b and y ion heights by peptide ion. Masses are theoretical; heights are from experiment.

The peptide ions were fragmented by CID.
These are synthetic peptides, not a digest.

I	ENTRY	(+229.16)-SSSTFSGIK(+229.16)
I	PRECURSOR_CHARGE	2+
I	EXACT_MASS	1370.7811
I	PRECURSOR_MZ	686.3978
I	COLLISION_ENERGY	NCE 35
Ion m/z,rel. int.,Ion
317.202,17,b(1)
376.276,100,y(1)
404.234,13,b(2)
484.784,2,y(7)++
489.360,18,y(2)
491.266,20,b(3)
528.300,12,y(8)++
546.381,38,y(3)
592.314,30,b(4)
633.413,62,y(4)
739.382,51,b(5)
780.482,41,y(5)
826.414,24,b(6)
881.529,31,y(6)
883.436,37,b(7)
968.561,33,y(7)
996.520,75,b(8)
1055.593,26,y(8)
$$$$

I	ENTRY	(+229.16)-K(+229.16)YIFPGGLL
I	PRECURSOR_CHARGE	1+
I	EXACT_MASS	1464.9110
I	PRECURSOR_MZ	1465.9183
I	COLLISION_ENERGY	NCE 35
Ion m/z,rel. int.,Ion
587.428,24,b(1)
750.491,34,b(2)
863.576,52,b(3)
1010.644,100,b(4)
1107.697,2,b(5)
1164.718,7,b(6)
1221.740,14,b(7)
1334.824,32,b(8)
$$$$

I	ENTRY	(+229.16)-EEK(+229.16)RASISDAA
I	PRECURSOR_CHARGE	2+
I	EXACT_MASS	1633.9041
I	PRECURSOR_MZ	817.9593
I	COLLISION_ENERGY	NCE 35
Ion m/z,rel. int.,Ion
359.213,2,b(1)
488.255,3,b(2)
574.335,5,y(9)++
580.345,2,b(6)++
636.887,3,b(7)++
638.857,5,y(10)++
680.403,4,b(8)++
737.917,100,b(9)++
773.435,8,b(10)++
790.405,1,y(8)
1147.663,2,y(9)
1276.706,1,y(10)
$$$$

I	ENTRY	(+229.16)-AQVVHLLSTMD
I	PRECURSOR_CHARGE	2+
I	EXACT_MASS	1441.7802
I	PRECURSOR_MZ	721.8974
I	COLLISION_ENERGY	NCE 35
Ion m/z,rel. int.,Ion
265.085,3,y(2)
366.133,1,y(3)
382.734,57,b(5)++
429.266,3,b(2)
439.276,51,b(6)++
453.165,3,y(4)
495.819,57,b(7)++
528.334,9,b(3)
539.335,37,b(8)++
566.249,6,y(5)
571.797,100,y(10)++
589.858,18,b(9)++
627.403,30,b(4)
655.379,8,b(10)++
679.333,5,y(6)
764.462,19,b(5)
816.392,9,y(7)
877.546,20,b(6)
915.460,2,y(8)
990.630,15,b(7)
1077.662,2,b(8)
$$$$